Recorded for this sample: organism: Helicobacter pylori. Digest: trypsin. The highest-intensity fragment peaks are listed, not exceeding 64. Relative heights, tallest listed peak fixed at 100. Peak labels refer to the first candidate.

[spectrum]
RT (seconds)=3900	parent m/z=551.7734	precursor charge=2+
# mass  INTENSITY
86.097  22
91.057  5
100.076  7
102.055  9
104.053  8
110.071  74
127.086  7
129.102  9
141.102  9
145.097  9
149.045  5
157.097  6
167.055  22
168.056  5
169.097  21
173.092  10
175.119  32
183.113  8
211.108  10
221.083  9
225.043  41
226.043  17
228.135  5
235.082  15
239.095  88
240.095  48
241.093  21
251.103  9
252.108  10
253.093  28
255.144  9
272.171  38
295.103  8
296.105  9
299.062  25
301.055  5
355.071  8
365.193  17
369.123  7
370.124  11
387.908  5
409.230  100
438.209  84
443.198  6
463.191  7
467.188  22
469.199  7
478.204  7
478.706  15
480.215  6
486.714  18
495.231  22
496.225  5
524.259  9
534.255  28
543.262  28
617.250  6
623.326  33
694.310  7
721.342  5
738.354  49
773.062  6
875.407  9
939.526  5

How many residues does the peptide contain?
Its length is 9 residues.

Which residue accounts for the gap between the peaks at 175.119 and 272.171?
Between the peaks lies a gap of 97.052, matching proline (P), for which the residue mass is 97.053.

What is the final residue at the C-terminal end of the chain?
Arginine (R).

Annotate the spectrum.
86.097 = L/I immonium; 110.071 = H immonium; 175.119 = y1+; 211.108 = b2-NH3+; 228.135 = b2+; 252.108 = int(NH); 253.093 = int(HD); 255.144 = y2-NH3+; 272.171 = y2+; 365.193 = b3+; 409.230 = y3+; 438.209 = y7++; 463.191 = b4-NH3+; 467.188 = int(HDVD); 480.215 = b4+; 486.714 = y8-NH3++; 495.231 = y8++; 524.259 = y4+; 543.262 = parent-NH3++; 623.326 = y5+; 694.310 = b6+; 738.354 = y6+; 875.407 = y7+

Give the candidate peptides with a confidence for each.
1) LNHDVDHPR: 0.99